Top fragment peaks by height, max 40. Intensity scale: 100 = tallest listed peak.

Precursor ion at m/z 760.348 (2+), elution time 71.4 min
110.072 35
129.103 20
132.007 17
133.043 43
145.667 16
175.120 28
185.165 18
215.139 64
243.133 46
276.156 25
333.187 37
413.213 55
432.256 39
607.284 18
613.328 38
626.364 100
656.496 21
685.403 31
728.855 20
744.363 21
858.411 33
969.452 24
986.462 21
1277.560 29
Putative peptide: LESGM(+15.99)QNMSIHT(+27.99)K
Assignment confidence: high
Other candidates: none
Molecular formula: C61H102N18O23S2
Theoretical neutral mass: 1518.6807 Da
Intensity explained: 51%
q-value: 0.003
Measured neutral mass: 1518.681 Da
Peak labels: immonium H 110.072 | y1-H2O 129.103 | a2 215.139 | b2 243.133 | y2 276.156 | y3 413.213 | y5 613.328 | y6 744.363 | y7 858.411 | y8-NH3 969.452 | y8 986.462 | y11 1277.560

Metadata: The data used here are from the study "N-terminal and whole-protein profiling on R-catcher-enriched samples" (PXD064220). Organism(s): Homo sapiens. Sample details: material: cell line lysate, R-catcher-enriched proteins; treatment: R-catcher pull-down (N-terminal arginylation binder); extract: whole-protein tryptic digest, high-pH RPLC fractionated; fraction: high-pH fraction 04. Protease used: trypsin. The instrument in this experiment was Q Exactive; ions were fragmented by HCD.